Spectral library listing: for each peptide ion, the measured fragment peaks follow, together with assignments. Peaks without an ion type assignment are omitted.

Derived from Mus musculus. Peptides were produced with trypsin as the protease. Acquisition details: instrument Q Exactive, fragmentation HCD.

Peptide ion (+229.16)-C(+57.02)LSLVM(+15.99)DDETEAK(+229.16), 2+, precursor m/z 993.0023
  (230.17) 999 cleaved tag
  (362.21) 326 a1
  (376.28) 539 y1
  (390.20) 763 b1
  (447.31) 480 y2
  (475.29) 194 a2
  (503.29) 341 b2
  (562.32) 114 a3
  (572.31) 186 b3-H2O
  (576.35) 173 y3
  (590.32) 649 b3
  (675.40) 139 a4
  (677.40) 162 y4
  (685.39) 237 b4-H2O
  (703.40) 488 b4
  (774.48) 167 a5
  (788.43) 71 y5-H2O
  (802.47) 336 b5
  (806.45) 230 y5
  (885.51) 50 b6-CH4SO
  (921.47) 177 y6
  (961.00) 485 prec-CH4SO 2+
  (961.50) 654 prec-CH4SO 2+ 13C
  (1000.54) 122 b7-CH4SO
  (1019.47) 21 y7-NH3
  (1036.50) 81 y7
  (1115.56) 82 b8-CH4SO
  (1119.54) 224 y8-CH4SO
  (1218.61) 121 y9-CH4SO
  (1244.60) 27 b9-CH4SO
  (1331.69) 45 y10-CH4SO
  (1418.72) 60 y11-CH4SO
Match probability: 99%

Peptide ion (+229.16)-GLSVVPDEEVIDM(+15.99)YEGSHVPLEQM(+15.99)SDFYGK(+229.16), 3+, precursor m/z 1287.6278
  (110.07) 497 immonium H
  (120.08) 28 immonium F
  (136.08) 82 immonium Y
  (183.15) 60 internal-PL-CO
  (209.14) 82 internal-HV-CO
  (211.14) 41 internal-PL
  (213.09) 67 internal-PD
  (225.10) 35 internal-SH
  (230.17) 442 cleaved tag
  (237.13) 50 internal-HV
  (259.20) 57 a1
  (263.07) 47 internal-DM(+15.99)
  (282.12) 83 internal-GSH
  (287.19) 205 b1
  (293.11) 31 internal-YE
  (340.19) 47 internal-PLE
  (342.13) 97 internal-PDE
  (372.28) 157 a2
  (376.15) 33 internal-IDM(+15.99)
  (376.28) 171 y1
  (381.19) 36 internal-GSHV
  (400.28) 245 b2
  (433.30) 278 y2
  (459.31) 90 a3
  (469.30) 93 b3-H2O
  (471.17) 196 internal-PDEE
  (487.31) 511 b3
  (558.38) 242 a4
  (568.37) 157 b4-H2O
  (570.24) 62 internal-PDEEV
  (586.38) 724 b4
  (596.36) 147 y3
  (657.45) 103 a5
  (685.44) 999 b5
  (743.43) 289 y4
  (858.45) 51 y5
  (897.52) 116 b7
  (945.49) 88 y6
  (1026.57) 54 b8
  (1028.53) 71 y7-CH4SO
  (1155.61) 99 b9
  (1254.68) 105 b10
  (1367.77) 64 b11
  (1482.79) 77 b12
  (1495.76) 273 y11-CH4SO
  (1559.77) 46 y11
Match probability: 99%

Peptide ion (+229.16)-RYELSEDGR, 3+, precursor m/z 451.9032
  (102.06) 266 immonium E
  (112.09) 104 immonium R-NH3
  (136.08) 143 immonium Y
  (158.09) 234 y1-NH3
  (175.12) 308 y1
  (193.64) 168 b1 2+
  (215.11) 113 y2-NH3
  (230.17) 624 cleaved tag
  (232.14) 999 y2
  (339.69) 191 b3 2+
  (347.17) 121 y3
  (532.31) 156 b2-NH3
  (561.79) 150 b7 2+
  (562.28) 156 b7 2+ 13C
  (563.24) 166 y5
  (661.35) 269 b3-NH3
Match probability: 99%